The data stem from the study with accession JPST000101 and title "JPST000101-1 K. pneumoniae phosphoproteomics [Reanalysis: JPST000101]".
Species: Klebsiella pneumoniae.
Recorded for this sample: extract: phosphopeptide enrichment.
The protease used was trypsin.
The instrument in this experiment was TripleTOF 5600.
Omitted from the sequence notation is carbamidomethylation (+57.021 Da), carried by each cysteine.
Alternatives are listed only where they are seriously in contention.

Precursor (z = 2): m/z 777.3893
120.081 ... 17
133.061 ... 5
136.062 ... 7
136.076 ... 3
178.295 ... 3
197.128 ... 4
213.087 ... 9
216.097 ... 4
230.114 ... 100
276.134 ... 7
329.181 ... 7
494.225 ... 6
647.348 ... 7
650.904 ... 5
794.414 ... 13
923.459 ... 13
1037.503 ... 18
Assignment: AGFQLNEFSASGLGR (confidence 0.90)
Mods: none
Formula: C68H104N20O22
Error: +0.4 ppm
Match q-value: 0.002
Peptide ends: one end was not made by the enzyme
Fragment ions: y7 (647.348) | y8 (794.414) | y9 (923.459) | y10 (1037.503) | b3 (276.134) | int ASG (216.097) | int ASGL (329.181) | immonium F (120.081)